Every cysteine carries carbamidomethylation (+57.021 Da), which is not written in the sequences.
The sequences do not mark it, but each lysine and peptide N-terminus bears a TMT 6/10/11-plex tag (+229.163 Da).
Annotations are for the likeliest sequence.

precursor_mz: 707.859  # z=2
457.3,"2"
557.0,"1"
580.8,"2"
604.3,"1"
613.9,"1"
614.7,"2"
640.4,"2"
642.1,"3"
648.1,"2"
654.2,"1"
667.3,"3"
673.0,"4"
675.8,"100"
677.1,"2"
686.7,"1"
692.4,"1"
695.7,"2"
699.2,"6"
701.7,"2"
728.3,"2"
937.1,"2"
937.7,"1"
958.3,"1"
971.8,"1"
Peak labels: -
Candidate peptides: {"NLFFNM(+15.99)NNR": "fairly high, 90%"}
Mods: oxidation on M6; Formula: C59[13C]4H96N17[15N]O17S; Monoisotopic mass: 1413.7026 Da; Backbone bonds with an ion: 0 of 8; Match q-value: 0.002; Protein match: Sorting nexin-10 (Snx10, Q9CWT3); Protein's organism: Mus musculus; Measured neutral mass: 1413.703 Da; Order not shown by the fragments: N1-R9

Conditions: The sample material stems from Mus musculus. The proteins underwent trypsin digestion. How were the ions fragmented? By CID. Expect fragment mass errors of up to 0.5 m/z.